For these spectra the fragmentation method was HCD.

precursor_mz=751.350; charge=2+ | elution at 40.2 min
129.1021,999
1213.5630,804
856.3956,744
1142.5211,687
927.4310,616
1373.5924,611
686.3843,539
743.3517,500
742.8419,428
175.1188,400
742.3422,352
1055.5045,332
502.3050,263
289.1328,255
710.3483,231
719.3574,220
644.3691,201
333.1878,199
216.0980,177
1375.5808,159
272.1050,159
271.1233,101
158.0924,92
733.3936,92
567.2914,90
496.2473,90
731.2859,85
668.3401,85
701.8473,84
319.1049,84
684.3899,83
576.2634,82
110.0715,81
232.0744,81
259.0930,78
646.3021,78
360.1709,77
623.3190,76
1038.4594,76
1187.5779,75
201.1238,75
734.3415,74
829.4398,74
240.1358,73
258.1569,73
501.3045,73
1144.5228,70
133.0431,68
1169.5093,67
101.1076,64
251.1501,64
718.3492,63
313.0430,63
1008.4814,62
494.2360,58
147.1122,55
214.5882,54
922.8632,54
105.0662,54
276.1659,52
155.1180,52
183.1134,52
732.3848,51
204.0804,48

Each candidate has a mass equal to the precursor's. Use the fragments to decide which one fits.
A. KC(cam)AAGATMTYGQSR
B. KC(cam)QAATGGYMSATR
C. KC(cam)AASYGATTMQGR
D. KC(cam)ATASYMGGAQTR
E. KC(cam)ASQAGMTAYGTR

Final answer: E, KC(cam)ASQAGMTAYGTR. Matched b and y ion counts: 6 for A, 5 for B, 6 for C, 7 for D and 16 for E.

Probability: 99%
Peaks accounted for: 101.1076: a1 | 133.0431: Imm-C(cam) | 158.0924: y1-NH3 | 175.1188: y1 | 204.0804: int. C(cam)A-CO | 216.0980: int. SQ | 232.0744: int. C(cam)A | 258.1569: y2-H2O | 271.1233: b2-H2O | 272.1050: b2-NH3 | 276.1659: y2 | 289.1328: b2 | 319.1049: int. C(cam)AS | 333.1878: y3 | 360.1709: b3 | 496.2473: y4 | 567.2914: y5 | 646.3021: b6 | 668.3401: y6 | 742.3422: precursor-H2O++ | 742.8419: precursor-NH3++ | 856.3956: y8 | 927.4310: y9 | 1038.4594: y10-NH3 | 1055.5045: y10 | 1142.5211: y11 | 1169.5093: b11 | 1213.5630: y12 | 1373.5924: y13